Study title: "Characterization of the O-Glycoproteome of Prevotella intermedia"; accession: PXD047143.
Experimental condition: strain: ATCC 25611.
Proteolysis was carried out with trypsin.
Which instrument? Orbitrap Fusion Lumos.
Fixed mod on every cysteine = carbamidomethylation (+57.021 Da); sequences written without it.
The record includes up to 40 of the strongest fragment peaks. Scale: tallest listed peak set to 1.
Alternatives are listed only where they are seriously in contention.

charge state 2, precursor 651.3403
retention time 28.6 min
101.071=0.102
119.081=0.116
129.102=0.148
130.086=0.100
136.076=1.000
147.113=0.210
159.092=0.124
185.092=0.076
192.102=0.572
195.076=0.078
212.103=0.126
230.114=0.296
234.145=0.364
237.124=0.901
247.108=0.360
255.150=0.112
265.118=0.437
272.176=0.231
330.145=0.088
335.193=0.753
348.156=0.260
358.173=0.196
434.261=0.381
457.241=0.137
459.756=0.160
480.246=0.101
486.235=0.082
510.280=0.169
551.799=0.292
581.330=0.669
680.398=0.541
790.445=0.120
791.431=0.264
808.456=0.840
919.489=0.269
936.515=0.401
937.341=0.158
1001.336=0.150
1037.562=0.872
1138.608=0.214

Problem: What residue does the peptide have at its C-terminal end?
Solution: Lysine (K).

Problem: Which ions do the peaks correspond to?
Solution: y1 at 147.113, y2 at 234.145, y3 at 335.193, y4 at 434.261, y5 at 581.330, y6 at 680.398, y7 at 808.456, y8 at 936.515, y9 at 1037.562, y10 at 1138.608, b2 at 265.118, y1-H2O at 129.102, y1-NH3 at 130.086, y7-H2O at 790.445, y7-NH3 at 791.431, y8-NH3 at 919.489, y8-H2O++ at 459.756, y9-H2O++ at 510.280, b2-H2O at 247.108, b3-H2O at 348.156, a2 at 237.124, int(TQ-H2O) at 212.103, int(TQ) at 230.114, int(TQQ) at 358.173, int(TQQV) at 457.241, imm Q at 101.071, imm Y at 136.076

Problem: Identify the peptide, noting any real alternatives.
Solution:
* YTTQQVFVTSK [0.99]

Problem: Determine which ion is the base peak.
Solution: The peak at m/z 136.076 belongs to imm Y, i.e. the immonium ion of tyrosine.

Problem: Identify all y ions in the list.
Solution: y1, y2, y3, y4, y5, y6, y7, y8, y9 and y10.